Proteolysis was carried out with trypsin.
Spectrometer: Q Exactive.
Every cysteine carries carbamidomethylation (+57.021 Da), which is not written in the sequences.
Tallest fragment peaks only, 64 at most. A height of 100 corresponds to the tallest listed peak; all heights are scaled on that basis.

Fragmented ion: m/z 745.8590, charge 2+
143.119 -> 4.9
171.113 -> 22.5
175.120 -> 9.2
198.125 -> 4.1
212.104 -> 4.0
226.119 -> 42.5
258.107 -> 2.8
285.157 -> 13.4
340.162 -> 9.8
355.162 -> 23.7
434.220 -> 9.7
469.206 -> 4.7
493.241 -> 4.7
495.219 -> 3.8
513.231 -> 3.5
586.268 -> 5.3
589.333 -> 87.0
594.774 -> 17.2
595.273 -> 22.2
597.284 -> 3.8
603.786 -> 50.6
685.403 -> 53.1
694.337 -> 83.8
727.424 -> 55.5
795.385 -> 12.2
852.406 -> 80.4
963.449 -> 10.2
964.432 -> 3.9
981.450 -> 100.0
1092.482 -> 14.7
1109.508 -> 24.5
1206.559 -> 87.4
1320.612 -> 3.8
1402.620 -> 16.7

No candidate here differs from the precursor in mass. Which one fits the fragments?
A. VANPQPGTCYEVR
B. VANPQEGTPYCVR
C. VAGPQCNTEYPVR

Pick B, VANPQEGTPYCVR. Matches (b and y ions) = 8 for A, 13 for B and 3 for C.

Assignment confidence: near certain, 99%
Fragment assignments:
| m/z | ion |
|---|---|
| 175.120 | y1 +R |
| 434.220 | y3 +CV |
| 597.284 | y4 +Y |
| 694.337 | y5 +P |
| 795.385 | y6 +T |
| 852.406 | y7 +G |
| 981.450 | y8 +E |
| 1109.508 | y9 +Q |
| 1206.559 | y10 +P |
| 603.786 | y10^2+ |
| 1320.612 | y11 +N |
| 171.113 | b2 +VA |
| 285.157 | b3 +N |
| 1092.482 | y9-17 |
| 594.774 | y10-18^2+ |
| 595.273 | y10-17^2+ |
| 493.241 | b5-17 |
| 143.119 | a2 |
| 198.125 | internal PQ-28 |
| 212.104 | internal NP |
| 226.119 | internal PQ |
| 258.107 | internal QE |
| 340.162 | internal NPQ |
| 355.162 | internal PQE |
| 469.206 | internal NPQE |
| 513.231 | internal PQEGT |